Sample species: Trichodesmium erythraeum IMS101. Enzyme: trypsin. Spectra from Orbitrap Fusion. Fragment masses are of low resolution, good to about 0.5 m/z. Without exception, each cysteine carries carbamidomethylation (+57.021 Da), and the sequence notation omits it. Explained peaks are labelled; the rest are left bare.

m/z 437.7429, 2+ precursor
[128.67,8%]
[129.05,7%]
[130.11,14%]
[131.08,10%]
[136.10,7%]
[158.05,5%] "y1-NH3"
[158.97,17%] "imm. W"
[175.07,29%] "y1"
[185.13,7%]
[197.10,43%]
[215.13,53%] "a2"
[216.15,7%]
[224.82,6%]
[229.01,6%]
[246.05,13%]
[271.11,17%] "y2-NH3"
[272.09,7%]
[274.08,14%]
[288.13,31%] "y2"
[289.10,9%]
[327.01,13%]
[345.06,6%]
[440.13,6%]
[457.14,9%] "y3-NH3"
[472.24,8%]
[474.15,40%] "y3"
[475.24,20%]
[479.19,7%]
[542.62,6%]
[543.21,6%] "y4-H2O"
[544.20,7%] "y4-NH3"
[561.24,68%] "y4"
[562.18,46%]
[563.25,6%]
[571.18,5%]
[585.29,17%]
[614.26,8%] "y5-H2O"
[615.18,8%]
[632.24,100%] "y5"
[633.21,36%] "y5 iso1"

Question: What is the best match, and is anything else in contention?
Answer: {"ELASWLR": 0.99}

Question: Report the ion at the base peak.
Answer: m/z 632.24: y5, the last 5 residues (ASWLR), charge 1+.

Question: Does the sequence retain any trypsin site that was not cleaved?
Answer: No missed cleavages.

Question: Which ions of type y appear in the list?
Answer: y1, y2, y3, y4 and y5.